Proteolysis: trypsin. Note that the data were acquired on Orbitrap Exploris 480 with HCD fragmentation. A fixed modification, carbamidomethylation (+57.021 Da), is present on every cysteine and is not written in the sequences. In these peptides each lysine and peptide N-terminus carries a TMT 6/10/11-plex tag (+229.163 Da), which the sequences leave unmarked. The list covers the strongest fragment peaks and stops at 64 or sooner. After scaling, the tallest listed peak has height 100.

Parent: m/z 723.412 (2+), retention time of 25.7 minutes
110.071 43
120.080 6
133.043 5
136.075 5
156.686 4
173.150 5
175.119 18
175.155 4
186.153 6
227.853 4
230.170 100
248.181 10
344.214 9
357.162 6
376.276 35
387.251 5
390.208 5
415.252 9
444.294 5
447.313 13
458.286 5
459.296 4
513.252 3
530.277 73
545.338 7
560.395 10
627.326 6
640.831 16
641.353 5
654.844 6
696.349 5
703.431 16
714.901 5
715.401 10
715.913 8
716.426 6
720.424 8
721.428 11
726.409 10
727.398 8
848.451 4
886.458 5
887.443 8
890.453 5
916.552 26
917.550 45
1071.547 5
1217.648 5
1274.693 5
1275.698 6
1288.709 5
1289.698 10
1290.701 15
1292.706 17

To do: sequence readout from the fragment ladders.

Precursor m/z 723.412 at 2+ works out to 1444.809 Da neutral mass.

y-ion ladder, read starting at the C-terminus, from H2O plus a proton (19.018):
y1 376.276: +357.258 = K(+229.16)
y2 447.313: +71.037 = A
y3 560.395: +113.082 = L/I
y4 720.424: +160.029 = C(+57.02)
y6 916.552: +196.128 = a gap consistent with P + V
The gap from the last y ion to the whole peptide (MH+) is 529.26, which corresponds to an unread stretch

b series, read from the N-terminus, beginning at a proton (1.007):
b1 344.214: +343.207 = N with the terminal +229.16
b2 415.252: +71.038 = A
b3 530.277: +115.025 = D
b4 627.326: +97.049 = P
b5 726.409: +99.083 = V

NADPVCLAK, calculated mass 1444.811 Da, is the peptide that was matched. The ladders do not distinguish L from I.

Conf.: 99%
Peak annotations: 133.043 is Imm-C(cam), 230.170 is whole tag, 344.214 is b1, 357.162 is int. PVC, 376.276 is y1, 387.251 is a2, 415.252 is b2, 447.313 is y2, 513.252 is b3-NH3, 530.277 is b3, 560.395 is y3, 627.326 is b4, 714.901 is p-NH3^2, 720.424 is y4, 726.409 is b5, 916.552 is y6